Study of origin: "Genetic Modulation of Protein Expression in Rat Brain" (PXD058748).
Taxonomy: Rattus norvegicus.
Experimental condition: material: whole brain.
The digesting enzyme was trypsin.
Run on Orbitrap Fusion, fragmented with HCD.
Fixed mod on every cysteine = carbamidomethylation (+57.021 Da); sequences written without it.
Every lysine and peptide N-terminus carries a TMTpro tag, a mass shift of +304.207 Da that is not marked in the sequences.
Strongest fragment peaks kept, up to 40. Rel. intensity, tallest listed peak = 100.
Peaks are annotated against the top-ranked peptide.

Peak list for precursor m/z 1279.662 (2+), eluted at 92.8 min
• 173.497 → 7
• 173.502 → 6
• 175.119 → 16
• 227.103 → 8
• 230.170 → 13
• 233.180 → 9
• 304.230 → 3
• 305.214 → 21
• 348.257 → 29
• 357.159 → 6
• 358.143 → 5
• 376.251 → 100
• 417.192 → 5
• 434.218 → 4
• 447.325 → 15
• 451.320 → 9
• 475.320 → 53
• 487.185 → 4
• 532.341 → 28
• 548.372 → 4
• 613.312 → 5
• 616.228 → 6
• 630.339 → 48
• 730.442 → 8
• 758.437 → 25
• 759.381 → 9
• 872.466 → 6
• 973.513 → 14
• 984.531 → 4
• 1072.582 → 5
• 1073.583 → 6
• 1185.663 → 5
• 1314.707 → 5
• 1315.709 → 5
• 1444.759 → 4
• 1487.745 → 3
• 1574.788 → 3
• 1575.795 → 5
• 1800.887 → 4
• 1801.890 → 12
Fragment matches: 175.12: y_1+; 434.22: y_3+; 630.34: y_5+; 759.38: y_6+; 872.47: y_7+; 973.51: y_8+; 1072.58: y_9+; 1185.66: y_10+; 1314.71: y_11+; 1574.79: y_13+; 1800.89: y_15+; 376.25: b_1+; 475.32: b_2+; 532.34: b_3+; 758.44: b_5+; 984.53: b_7+; 417.19: y_3-NH3+; 613.31: y_5-NH3+; 348.26: a_1+; 447.33: a_2+; 730.44: a_5+; 227.10: int. PE; 357.16: int. PVC; 358.14: int. PEM; 487.19: int. EPEM; 616.23: int. PEMEE; 305.21: intact tag; 1073.58: y_9+ 13C; 1315.71: y_11+ 13C; 1575.80: y_13+ 13C
Plausible peptides:
1) AVGPEPEMEELVTIEPVCVR, probability 99%
Share of listed intensity explained: 87%
Protein's organism: Rattus norvegicus
Measured neutral mass: 2557.309 Da
Stretches of unproven order: P4-E5, P6-E7, M8-E9, P16-V17, C18-V19